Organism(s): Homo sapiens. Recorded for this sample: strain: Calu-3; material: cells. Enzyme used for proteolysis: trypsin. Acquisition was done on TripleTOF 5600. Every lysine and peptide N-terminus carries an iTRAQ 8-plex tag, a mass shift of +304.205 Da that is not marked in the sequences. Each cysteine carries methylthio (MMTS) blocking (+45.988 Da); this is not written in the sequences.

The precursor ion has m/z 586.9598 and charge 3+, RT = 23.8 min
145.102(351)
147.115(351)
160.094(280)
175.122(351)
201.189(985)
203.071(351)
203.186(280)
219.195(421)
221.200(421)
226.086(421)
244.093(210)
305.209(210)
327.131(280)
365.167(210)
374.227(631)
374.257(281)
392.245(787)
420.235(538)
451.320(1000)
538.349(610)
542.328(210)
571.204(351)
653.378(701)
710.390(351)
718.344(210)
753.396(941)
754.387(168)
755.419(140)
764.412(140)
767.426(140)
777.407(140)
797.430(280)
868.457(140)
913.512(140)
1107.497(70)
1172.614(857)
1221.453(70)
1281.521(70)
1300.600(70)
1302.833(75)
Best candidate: SPDNEDSGDSK
P(correct): 99%
Also possible: none in contention
Theoretical neutral mass: 1757.8529 Da
Bond coverage: 6 of 10
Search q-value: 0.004
Observed mass: 1757.858 Da
Residues whose order the peaks leave open: P2-D6
Peaks accounted for: 327.131 (internal PDN), 392.245 (b1), 451.320 (y1), 538.349 (y2), 571.204 (internal PDNED), 653.378 (y3), 710.390 (y4), 797.430 (y5)